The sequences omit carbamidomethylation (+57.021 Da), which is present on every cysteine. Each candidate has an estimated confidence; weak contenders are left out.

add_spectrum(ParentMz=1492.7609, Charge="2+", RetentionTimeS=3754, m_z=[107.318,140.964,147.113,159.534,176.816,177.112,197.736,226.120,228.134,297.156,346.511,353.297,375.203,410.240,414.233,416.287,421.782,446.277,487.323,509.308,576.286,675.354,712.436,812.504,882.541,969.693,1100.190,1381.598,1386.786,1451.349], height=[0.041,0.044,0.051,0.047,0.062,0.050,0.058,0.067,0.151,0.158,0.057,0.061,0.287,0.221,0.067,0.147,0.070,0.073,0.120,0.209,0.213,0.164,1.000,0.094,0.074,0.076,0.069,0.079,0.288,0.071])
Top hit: LNFVYADETFNGNIPYLMAVPQALVGK
How sure: probable
Modifications: none
Error: -2.7 ppm
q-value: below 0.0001
Order not fixed by the main ion series: L1-N2, V4-I14, P15-M18, A19-V20, P21-Q22, L24-G26
Annotated peaks: [(147.113, "y1"), (416.287, "y4"), (487.323, "y5"), (712.436, "y7"), (882.541, "y9"), (1386.786, "y13"), (228.134, "b2"), (375.203, "b3"), (226.120, "PQ internal"), (297.156, "PQA internal"), (410.240, "PQAL internal"), (509.308, "PQALV internal"), (576.286, "PYLMA internal"), (675.354, "PYLMAV internal")]

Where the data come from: Organism of origin: Prevotella intermedia ATCC 25611 = DSM 20706. Sample details: strain: ATCC 25611; medium: brain-heart infusion and tryptic soy broth with hemin, vitamin K and cysteine; time: 24 h growth. The enzyme used for digestion was trypsin. Acquired on Orbitrap Fusion Lumos.